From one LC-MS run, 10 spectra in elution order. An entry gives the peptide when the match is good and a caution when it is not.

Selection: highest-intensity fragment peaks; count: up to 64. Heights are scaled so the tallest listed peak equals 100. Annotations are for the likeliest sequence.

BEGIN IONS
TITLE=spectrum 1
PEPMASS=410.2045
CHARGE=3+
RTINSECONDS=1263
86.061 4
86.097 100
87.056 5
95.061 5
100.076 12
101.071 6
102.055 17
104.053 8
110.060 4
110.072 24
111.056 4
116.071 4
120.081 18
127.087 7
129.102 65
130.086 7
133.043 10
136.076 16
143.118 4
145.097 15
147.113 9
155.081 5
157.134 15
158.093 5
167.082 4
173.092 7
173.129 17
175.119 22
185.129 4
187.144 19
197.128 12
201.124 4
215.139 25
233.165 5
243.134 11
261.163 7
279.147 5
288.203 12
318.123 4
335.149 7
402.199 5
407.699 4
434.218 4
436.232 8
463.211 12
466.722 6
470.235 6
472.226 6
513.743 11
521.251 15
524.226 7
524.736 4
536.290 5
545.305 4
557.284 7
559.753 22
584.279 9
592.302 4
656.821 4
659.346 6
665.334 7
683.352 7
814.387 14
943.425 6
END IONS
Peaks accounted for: 86.097 -> immonium L/I | 129.102 -> y1-H2O+ | 110.072 -> immonium H | 102.055 -> immonium E | 145.097 -> a2+ | 814.387 -> y6+ | 463.211 -> y7-H2O++ | 147.113 -> y1+ | 584.279 -> y4+ | 104.053 -> immonium M | 173.092 -> b2+ | 683.352 -> y5+ | 130.086 -> y1-NH3+ | 665.334 -> y5-H2O+ | 943.425 -> y7+ | 470.235 -> y3+ | 472.226 -> y7++ | 155.081 -> b2-H2O+ | 87.056 -> immonium N | 407.699 -> y6++
Plausible peptides:
- ATLEMVNH[Carbamidomethyl]EK	70%
- anything else	30%

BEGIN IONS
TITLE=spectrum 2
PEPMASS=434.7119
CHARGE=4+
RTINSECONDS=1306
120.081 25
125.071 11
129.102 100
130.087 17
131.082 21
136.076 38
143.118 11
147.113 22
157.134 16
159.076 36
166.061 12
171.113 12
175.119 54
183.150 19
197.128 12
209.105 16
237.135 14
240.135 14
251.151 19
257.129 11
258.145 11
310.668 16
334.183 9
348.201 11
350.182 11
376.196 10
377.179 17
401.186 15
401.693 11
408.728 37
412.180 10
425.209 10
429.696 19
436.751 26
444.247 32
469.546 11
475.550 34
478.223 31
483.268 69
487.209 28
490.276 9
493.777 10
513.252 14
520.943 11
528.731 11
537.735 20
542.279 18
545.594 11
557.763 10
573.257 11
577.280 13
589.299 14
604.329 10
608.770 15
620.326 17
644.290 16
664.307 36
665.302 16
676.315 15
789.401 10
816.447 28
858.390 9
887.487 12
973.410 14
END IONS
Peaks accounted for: 175.119 -> y1+ | 664.307 -> y5+ | 475.550 -> y13+++ | 487.209 -> y8++ | 537.735 -> y9++ | 429.696 -> y7++ | 644.290 -> y12++ | 608.770 -> y11++ | 401.186 -> y6++ | 513.252 -> y14+++ | 973.410 -> y8+ | 577.280 -> y4+ | 171.113 -> a2+ | 573.257 -> y10++ | 528.731 -> y9-H2O++ | 348.201 -> internal-PIH | 545.594 -> y15+++ | 490.276 -> internal-PIHAA | 858.390 -> y7+
Plausible peptides:
- TPIHAAATN[Deamidated]GHSEC[Carbamidomethyl]LR	99%

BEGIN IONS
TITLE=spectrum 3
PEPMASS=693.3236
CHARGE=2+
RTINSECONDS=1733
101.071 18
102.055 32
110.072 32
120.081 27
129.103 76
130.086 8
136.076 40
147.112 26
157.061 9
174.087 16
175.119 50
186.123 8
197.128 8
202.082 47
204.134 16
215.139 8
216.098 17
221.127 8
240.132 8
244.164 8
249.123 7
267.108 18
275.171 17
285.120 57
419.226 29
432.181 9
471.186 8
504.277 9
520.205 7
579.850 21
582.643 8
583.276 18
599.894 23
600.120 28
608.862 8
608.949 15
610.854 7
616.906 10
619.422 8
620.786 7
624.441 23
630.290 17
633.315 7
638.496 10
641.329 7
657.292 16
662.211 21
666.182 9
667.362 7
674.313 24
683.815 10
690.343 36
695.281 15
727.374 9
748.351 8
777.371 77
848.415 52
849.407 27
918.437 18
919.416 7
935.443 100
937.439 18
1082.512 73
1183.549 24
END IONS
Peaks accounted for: 935.443 -> y9+ | 777.371 -> y7+ | 1082.512 -> y10+ | 285.120 -> b3-H2O+ | 848.415 -> y8+ | 175.119 -> y1+ | 202.082 -> b2+ | 690.343 -> y6+ | 102.055 -> immonium E | 120.081 -> immonium F | 1183.549 -> y11+ | 583.276 -> y11-H2O++ | 216.098 -> internal-ASG | 174.087 -> a2+ | 683.815 -> prec-H2O++ | 432.181 -> b4-H2O+ | 504.277 -> y4+ | 221.127 -> internal-TF-CO | 249.123 -> internal-TF | 520.205 -> b5-NH3+ | 633.315 -> y5+
Plausible peptides:
- NSTFSASGETVER picked at isotope +1	99%

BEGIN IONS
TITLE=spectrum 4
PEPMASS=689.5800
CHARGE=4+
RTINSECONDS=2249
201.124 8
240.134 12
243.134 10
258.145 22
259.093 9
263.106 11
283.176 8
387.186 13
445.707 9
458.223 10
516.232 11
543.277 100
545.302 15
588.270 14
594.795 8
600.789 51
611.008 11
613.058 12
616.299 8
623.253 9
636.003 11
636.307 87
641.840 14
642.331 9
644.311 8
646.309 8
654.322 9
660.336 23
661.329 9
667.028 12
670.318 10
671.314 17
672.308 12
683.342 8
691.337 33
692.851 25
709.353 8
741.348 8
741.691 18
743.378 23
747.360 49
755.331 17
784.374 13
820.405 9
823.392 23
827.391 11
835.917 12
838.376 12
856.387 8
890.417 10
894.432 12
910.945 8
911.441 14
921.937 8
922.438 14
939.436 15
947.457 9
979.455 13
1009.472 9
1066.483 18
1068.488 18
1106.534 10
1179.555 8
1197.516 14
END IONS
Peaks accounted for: 543.277 -> y11++ | 636.307 -> y13++ | 600.789 -> y12++ | 747.360 -> y23+++ | 692.851 -> y14++ | 743.378 -> y15++ | 258.145 -> b3+ | 922.438 -> y19++ 13C | 387.186 -> b4+ | 979.455 -> y20++ | 835.917 -> y17++ | 240.134 -> b3-H2O+ | 516.232 -> b5+ | 827.391 -> y17-NH3++ | 458.223 -> y9++ | 243.134 -> internal-LE | 259.093 -> internal-EE | 283.176 -> internal-PGK | 921.937 -> y19++
Plausible peptides:
- SGLEEPGKDGDGQTLAN[Deamidated]GLGPGGDSNRR	90%

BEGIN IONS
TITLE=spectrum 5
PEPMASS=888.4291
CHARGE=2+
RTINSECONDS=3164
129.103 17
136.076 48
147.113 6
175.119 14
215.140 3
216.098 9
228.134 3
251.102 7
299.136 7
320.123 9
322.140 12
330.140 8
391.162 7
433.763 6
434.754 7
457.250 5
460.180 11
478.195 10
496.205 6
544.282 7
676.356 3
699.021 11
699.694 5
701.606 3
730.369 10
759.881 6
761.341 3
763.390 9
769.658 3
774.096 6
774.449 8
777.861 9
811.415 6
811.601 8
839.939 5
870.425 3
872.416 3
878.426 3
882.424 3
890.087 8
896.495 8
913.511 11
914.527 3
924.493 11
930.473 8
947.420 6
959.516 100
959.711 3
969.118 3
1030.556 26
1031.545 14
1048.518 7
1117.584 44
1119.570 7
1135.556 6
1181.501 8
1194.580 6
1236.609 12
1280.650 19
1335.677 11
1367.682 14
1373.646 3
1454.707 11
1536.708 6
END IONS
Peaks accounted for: 959.516 -> y9+ | 136.076 -> immonium Y | 1117.584 -> y11+ | 1030.556 -> y10+ | 1280.650 -> y12+ | 1367.682 -> y13+ | 175.119 -> y1+ | 322.140 -> b3+ | 1454.707 -> y14+ | 478.195 -> b5-H2O+ | 763.390 -> y7+ | 251.102 -> internal-YS | 391.162 -> b4-H2O+ | 496.205 -> b5+ | 676.356 -> y6+
Plausible peptides:
- SAYSSYSAPVSSS[Formyl]LSVR	30%
- SAYSSYSAPVSSSLS[Formyl]VR	30%
- SAYSSYSAPVSS[Formyl]SLSVR	25%
- anything else	15%
These differ only in where the modification sits.

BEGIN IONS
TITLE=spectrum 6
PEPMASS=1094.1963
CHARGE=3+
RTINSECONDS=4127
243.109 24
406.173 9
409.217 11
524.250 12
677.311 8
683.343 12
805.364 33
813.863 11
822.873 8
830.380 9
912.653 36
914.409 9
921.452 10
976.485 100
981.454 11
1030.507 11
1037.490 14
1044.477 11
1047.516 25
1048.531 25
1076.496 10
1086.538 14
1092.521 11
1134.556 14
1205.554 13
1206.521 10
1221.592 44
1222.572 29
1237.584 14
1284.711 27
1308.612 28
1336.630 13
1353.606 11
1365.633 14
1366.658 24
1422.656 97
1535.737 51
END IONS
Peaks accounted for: 976.485 -> y8+ | 1422.656 -> y14+ | 1535.737 -> y15+ | 1221.592 -> y11+ | 1222.572 -> b12+ | 1308.612 -> y12+ | 1047.516 -> y9+ | 243.109 -> b2+ | 1365.633 -> y13+ | 1134.556 -> y10+ | 1205.554 -> b12-NH3+ | 524.250 -> y4+ | 409.217 -> y3+ | 1030.507 -> y9-NH3+ | 813.863 -> b16-H2O++ | 822.873 -> b16++
Plausible peptides:
- QNPTVGSHC[Carbamidomethyl]AGLFSTSVLGGSSSAPNLQDYAR picked at isotope +2	90%

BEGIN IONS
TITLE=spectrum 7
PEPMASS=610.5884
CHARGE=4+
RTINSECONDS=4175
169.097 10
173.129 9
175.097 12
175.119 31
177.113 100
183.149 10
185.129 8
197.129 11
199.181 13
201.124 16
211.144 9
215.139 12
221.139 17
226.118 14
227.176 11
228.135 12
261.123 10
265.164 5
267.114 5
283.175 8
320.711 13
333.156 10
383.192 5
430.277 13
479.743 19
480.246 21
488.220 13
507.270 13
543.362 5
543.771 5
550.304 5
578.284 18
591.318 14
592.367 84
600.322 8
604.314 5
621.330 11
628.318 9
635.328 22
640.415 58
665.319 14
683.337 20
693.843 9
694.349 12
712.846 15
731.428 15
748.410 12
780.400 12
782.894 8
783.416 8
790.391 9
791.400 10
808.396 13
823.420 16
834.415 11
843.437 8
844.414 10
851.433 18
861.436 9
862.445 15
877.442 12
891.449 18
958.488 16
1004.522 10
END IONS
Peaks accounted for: 640.415 -> y6+ | 175.119 -> y1+ | 891.449 -> b17-NH3++ | 578.284 -> b11-H2O++ | 320.711 -> y6++ | 430.277 -> y4+ | 694.349 -> b13++ 13C | 834.415 -> b16-H2O++ | 844.414 -> b8+ | 693.843 -> b13++ | 543.771 -> b10++ | 543.362 -> y5+
Plausible peptides:
- RHFSSAGTIESVNLDAIPLAIAR picked at isotope +1	90%

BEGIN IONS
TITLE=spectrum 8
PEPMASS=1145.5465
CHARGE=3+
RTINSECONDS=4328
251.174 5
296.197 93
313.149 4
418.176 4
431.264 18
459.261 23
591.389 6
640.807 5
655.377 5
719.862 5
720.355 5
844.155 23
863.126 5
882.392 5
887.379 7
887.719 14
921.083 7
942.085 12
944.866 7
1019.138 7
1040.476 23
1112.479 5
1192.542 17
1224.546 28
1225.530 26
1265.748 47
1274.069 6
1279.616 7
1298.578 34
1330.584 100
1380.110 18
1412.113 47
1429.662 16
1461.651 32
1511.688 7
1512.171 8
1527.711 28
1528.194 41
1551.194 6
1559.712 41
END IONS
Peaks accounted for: 1330.584 -> y24++ | 296.197 -> b3-H2O+ | 1412.113 -> y25++ | 1559.712 -> y28++ | 1298.578 -> y24-CH4SO++ | 1461.651 -> y26++ | 1224.546 -> y22++ | 1527.711 -> y28-CH4SO++ | 459.261 -> internal-PVVY | 1380.110 -> y25-CH4SO++ | 1192.542 -> y22-CH4SO++ | 1279.616 -> y11+ | 591.389 -> b6-H2O+ | 1551.194 -> y28-NH3++
Plausible peptides:
- LTVPVVYPDGTEQYFGSPSDM[Oxidation]ASTAENIRDR picked at isotope +3	60%
- anything else	40%

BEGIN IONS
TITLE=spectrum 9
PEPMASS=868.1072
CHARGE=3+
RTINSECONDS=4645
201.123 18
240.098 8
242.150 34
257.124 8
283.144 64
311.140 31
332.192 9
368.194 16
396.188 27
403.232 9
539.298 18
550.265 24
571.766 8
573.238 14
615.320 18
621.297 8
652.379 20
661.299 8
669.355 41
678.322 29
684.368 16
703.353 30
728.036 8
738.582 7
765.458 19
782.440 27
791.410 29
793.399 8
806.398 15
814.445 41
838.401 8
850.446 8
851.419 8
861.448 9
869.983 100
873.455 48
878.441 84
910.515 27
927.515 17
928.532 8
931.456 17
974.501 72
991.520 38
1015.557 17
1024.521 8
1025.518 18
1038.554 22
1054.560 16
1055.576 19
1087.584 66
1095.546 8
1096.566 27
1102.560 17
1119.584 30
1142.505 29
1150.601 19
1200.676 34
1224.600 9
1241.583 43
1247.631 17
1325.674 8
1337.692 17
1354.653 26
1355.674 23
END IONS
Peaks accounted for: 878.441 -> y8+ | 974.501 -> y9-NH3+ | 283.144 -> a2+ | 1241.583 -> b10+ | 814.445 -> y8-CH4SO+ | 669.355 -> internal-PKQTDV | 991.520 -> y9+ | 242.150 -> internal-LQ | 311.140 -> b2+ | 1119.584 -> y10+ | 1142.505 -> b9+ | 678.322 -> y6+ | 791.410 -> y7+ | 1354.653 -> b11+ | 550.265 -> y5+ | 201.123 -> y2-NH3+ | 615.320 -> y11-H2O++ | 1102.560 -> y10-NH3+ | 1247.631 -> y11+ | 573.238 -> b4+ | 332.192 -> y3+ | 403.232 -> y4+ | 621.297 -> b10++ | 257.124 -> internal-QQ | 571.766 -> b9++ | 661.299 -> y6-NH3+
Plausible peptides:
- FYFDPKQTDVLQQLSIQM[Oxidation]ANAK picked at isotope +1	99%

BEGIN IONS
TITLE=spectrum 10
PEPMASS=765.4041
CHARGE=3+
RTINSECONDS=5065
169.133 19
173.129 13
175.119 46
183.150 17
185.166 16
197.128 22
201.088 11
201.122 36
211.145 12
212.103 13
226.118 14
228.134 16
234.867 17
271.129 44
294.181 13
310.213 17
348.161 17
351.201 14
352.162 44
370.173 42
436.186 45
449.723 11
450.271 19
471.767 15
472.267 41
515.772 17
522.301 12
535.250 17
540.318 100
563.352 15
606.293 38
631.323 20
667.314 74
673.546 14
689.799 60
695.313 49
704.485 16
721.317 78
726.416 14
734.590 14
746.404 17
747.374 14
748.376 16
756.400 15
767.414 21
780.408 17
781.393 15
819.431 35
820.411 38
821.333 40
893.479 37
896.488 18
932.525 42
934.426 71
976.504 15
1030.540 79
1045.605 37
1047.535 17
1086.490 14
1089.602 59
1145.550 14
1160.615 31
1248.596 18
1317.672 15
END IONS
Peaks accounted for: 721.317 -> y6+ | 934.426 -> y8+ | 436.186 -> y3+ | 352.162 -> b5-H2O+ | 932.525 -> b11+ | 370.173 -> b5+ | 606.293 -> y5+ | 1045.605 -> b12+ | 819.431 -> b10+ | 450.271 -> internal-PGPVV | 1248.596 -> y11+ | 535.250 -> y4+ | 563.352 -> internal-PGPVVL | 351.201 -> internal-PGPV | 226.118 -> internal-GPA
Plausible peptides:
- GSGPAPGPVVLLNSLNVDAVC[Carbamidomethyl]EK picked at isotope +1	90%

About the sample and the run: Species in the dataset: Homo sapiens and Mus musculus. The study maps the composition of the excitatory synapse by proteomics of postsynaptic density (PSD) preparations from human iPSC-derived induced neurons and third-trimester fetal human cortex. It also maps the interactors of the neurodevelopmental disorder proteins CUL3 and DDX3X by immunoprecipitation from adult mouse cortex, with IgG as control. Experimental condition: strain: hiPSC-derived induced neurons; material: induced neurons; time: 3 weeks; extract: postsynaptic density fraction. Protease used: trypsin. These are HCD spectra acquired on Q Exactive.